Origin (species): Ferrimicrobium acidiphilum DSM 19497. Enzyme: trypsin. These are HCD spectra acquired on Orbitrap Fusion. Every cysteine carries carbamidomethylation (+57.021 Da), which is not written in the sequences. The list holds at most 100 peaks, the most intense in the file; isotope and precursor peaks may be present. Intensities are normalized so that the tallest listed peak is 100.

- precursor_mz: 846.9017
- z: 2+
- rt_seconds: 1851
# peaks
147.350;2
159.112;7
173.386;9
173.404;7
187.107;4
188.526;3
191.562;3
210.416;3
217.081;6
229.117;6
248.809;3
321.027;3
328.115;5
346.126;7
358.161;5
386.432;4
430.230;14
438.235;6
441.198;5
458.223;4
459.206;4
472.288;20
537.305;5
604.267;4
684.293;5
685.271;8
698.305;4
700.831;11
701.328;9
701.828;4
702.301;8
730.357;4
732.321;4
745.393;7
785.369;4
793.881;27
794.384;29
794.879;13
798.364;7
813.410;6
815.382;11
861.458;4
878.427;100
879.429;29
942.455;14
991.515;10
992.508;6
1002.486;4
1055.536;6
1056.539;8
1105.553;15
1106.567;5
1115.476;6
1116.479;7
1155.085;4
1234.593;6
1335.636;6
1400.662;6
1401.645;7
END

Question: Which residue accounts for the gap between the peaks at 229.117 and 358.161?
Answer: Spacing 129.044 -> glutamate (E), residue mass 129.043.

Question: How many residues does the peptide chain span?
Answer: 14 residues in total.

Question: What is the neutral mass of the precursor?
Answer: Take the m/z, subtract 1.00728, multiply what remains by 2, and you get 1691.789 Da.

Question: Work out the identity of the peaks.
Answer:
438.24: y3 +YQK
537.31: y4 +V
878.43: y7 +PED
991.52: y8 +I
1105.55: y9 +N
1234.59: y10 +E
1335.64: y11 +T
229.12: b2 +ID
358.16: b3 +E
459.21: b4 +T
702.30: b6 +EN
815.38: b7 +I
441.20: b4-H2O
684.29: b6-H2O
685.27: b6-NH3
798.36: b7-NH3
328.12: internal DET-H2O
346.13: internal DET
458.22: internal TENI
732.32: internal PEDVYQ
879.43: y7 M+1

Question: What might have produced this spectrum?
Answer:
* IDETENIPEDVYQK [99%]